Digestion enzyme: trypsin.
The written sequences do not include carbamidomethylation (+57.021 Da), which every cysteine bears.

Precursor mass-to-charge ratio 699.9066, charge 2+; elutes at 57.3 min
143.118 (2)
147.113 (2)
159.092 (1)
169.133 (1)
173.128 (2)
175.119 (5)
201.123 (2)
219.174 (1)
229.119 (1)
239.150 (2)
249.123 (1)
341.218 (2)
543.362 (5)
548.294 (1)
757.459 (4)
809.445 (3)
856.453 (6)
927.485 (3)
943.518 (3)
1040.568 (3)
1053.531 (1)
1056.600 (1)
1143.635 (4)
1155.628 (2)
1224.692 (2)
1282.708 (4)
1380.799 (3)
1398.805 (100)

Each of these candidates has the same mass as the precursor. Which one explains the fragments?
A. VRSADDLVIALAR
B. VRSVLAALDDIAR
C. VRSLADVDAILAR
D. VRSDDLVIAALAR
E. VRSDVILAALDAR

Answer: C, VRSLADVDAILAR.

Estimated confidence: 99%
Fragment assignments: y1+ (175.119), b2-NH3+ (239.150), y5+ (543.362), y7+ (757.459), b8+ (856.453), b9+ (927.485), y9+ (943.518), b10+ (1040.568), y10+ (1056.600), y11+ (1143.635), b12+ (1224.692), y12-NH3+ (1282.708), precursor+ (1398.805)